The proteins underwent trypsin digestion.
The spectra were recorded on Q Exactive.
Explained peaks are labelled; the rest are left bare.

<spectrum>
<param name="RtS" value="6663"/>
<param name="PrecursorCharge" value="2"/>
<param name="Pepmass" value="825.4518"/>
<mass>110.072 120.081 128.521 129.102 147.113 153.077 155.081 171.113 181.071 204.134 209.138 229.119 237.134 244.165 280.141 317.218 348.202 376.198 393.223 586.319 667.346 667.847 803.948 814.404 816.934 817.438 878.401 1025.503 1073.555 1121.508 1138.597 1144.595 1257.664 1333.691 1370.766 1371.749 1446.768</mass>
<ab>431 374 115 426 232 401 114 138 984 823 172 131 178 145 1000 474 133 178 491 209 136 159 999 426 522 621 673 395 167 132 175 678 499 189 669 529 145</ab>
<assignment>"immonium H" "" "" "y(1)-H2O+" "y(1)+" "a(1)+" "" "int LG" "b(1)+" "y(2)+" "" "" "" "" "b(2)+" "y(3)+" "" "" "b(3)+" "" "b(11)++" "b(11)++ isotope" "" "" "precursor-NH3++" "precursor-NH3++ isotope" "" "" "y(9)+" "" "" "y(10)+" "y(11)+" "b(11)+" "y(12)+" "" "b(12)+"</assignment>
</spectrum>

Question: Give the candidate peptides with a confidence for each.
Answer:
1) [Carbamyl]-HVLLAIRNDEELGK | 0.90

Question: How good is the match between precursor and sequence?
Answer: The theoretical value, m/z 825.4521, yields a relative error of -0.4 ppm.

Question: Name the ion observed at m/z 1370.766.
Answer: The ion observed at m/z 1370.766 is y(12)+. It represents the last 12 residues (LLAIRNDEELGK), charge 1+.

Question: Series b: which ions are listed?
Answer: b1, b2, b3, b11 and b12.

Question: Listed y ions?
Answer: y1, y2, y3, y9, y10, y11 and y12.